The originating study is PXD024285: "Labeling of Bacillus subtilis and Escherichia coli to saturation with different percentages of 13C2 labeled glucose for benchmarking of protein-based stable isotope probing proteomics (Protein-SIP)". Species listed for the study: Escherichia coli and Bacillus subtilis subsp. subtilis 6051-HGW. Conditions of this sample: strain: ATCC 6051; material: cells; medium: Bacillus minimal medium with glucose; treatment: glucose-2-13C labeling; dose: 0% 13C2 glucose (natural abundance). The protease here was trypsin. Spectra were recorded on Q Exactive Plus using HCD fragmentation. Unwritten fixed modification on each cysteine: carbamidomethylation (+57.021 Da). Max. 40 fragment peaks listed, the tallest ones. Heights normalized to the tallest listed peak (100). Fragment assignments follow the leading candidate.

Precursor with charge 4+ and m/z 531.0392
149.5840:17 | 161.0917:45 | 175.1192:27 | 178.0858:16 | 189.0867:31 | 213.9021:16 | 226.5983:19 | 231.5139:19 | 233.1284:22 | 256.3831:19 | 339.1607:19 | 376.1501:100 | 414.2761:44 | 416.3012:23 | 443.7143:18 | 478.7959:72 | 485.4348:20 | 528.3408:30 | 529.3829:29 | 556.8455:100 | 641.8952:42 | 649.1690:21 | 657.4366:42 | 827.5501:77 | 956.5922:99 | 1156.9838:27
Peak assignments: a2 = 161.0917, y1 = 175.1192, b2 = 189.0867, int. PYD = 376.1501, y7(2+) = 414.2761, y3 = 416.3012, y8(2+) = 478.7959, y9(2+) = 528.3408, y4 = 529.3829, y10(2+) = 556.8455, y12(2+) = 641.8952, y5 = 657.4366, y7 = 827.5501, y8 = 956.5922
Possible peptides: {"TSPYDFQGLGVEGLQILKR": "near certain, 99%"}
PTMs: none; Monoisotopic mass: 2120.1266 Da; Precursor error: +0.5 ppm; Cleavages seen: 10 of 18; Organism: Bacillus subtilis; Measured neutral mass: 2120.128 Da; Order not fixed by the main ion series: T1-S2, P3-Q7, G8-L9, G13-L14, L17-K18